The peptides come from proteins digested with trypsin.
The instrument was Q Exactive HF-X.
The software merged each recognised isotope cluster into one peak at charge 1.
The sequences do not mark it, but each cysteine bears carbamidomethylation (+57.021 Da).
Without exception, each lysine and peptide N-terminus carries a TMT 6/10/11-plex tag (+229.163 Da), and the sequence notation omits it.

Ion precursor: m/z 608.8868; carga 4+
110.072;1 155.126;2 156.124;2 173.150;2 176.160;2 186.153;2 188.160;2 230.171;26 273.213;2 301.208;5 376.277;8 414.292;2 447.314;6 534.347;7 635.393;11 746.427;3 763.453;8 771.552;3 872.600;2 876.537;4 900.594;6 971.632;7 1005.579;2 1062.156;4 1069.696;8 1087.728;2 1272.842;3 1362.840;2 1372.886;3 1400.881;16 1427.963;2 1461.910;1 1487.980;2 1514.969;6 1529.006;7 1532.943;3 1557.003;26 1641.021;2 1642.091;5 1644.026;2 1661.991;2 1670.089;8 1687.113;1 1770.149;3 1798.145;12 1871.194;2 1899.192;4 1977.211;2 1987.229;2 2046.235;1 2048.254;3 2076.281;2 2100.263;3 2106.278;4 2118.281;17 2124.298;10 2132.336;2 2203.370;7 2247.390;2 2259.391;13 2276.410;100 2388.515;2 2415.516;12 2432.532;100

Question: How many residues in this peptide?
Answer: 14 residues long.

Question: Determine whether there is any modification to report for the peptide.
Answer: Nope.

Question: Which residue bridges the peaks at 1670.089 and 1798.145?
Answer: Observed 128.056, residue mass 128.059, matched to glutamine (Q).

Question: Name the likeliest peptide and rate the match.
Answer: ALKEAVKEIQTSAK, probability 99%

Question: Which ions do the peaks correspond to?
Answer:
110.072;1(?) 155.126;2(?) 156.124;2(?) 173.150;2(?) 176.160;2(?) 186.153;2(?) 188.160;2(?) 230.171;26(intact tag) 273.213;2(a_1+) 301.208;5(b_1+) 376.277;8(y_1+) 414.292;2(b_2+) 447.314;6(y_2+) 534.347;7(y_3+) 635.393;11(y_4+) 746.427;3(y_5-NH3+) 763.453;8(y_5+) 771.552;3(b_3+) 872.600;2(a_4+) 876.537;4(y_6+) 900.594;6(b_4+) 971.632;7(b_5+) 1005.579;2(y_7+) 1062.156;4(?) 1069.696;8(?) 1087.728;2(?) 1272.842;3(?) 1362.840;2(y_8+) 1372.886;3(?) 1400.881;16(?) 1427.963;2(b_7+) 1461.910;1(y_9+) 1487.980;2(?) 1514.969;6(?) 1529.006;7(a_8+) 1532.943;3(y_10+) 1557.003;26(b_8+) 1641.021;2(?) 1642.091;5(a_9+) 1644.026;2(?) 1661.991;2(y_11+) 1670.089;8(b_9+) 1687.113;1(?) 1770.149;3(a_10+) 1798.145;12(b_10+) 1871.194;2(a_11+) 1899.192;4(b_11+) 1977.211;2(?) 1987.229;2(?) 2046.235;1(?) 2048.254;3(?) 2076.281;2(?) 2100.263;3(?) 2106.278;4(?) 2118.281;17(?) 2124.298;10(?) 2132.336;2(y_13+) 2203.370;7(?) 2247.390;2(?) 2259.391;13(?) 2276.410;100(?) 2388.515;2(?) 2415.516;12(?) 2432.532;100(p+)

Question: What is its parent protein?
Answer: Cytoskeleton-associated protein 4 (CKAP4, Q07065), residues 288 to 301.